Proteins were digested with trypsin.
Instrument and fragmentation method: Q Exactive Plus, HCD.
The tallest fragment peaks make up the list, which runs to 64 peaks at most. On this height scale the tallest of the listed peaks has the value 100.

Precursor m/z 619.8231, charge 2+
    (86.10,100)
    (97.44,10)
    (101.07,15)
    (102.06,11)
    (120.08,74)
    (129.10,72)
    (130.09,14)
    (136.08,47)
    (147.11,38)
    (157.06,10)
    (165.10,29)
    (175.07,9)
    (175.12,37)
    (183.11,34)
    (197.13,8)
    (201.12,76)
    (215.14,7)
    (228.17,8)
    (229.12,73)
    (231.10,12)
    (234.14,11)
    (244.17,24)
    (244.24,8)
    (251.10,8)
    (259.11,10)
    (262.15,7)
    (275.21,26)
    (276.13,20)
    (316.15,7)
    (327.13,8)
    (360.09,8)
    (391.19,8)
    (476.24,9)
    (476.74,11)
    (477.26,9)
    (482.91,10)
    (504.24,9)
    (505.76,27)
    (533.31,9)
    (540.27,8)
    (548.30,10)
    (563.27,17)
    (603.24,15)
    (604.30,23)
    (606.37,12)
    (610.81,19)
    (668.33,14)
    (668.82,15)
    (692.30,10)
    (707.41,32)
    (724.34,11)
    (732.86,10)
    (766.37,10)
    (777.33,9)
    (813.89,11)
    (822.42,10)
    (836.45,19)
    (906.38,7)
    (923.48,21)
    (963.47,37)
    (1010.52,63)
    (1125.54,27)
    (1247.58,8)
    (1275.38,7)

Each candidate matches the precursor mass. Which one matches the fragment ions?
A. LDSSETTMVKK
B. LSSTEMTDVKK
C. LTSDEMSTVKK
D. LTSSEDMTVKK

The answer is LDSSETTMVKK, option A. For the b and y ions, the match counts are 12 for A, 6 for B, 5 for C and 6 for D.

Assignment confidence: 0.99
Peak annotations: 86.10 immonium L/I; 102.06 immonium E; 129.10 y(1)-H2O; 130.09 y(1)-NH3; 147.11 y(1); 157.06 internal SS-H2O; 175.07 internal SS; 201.12 a(2); 228.17 internal VK; 229.12 b(2); 231.10 internal ET; 275.21 y(2); 316.15 b(3); 505.76 y(9)²⁺; 563.27 y(10)²⁺; 606.37 y(5); 610.81 precursor-H2O²⁺; 707.41 y(6); 836.45 y(7); 923.48 y(8); 1010.52 y(9); 1125.54 y(10)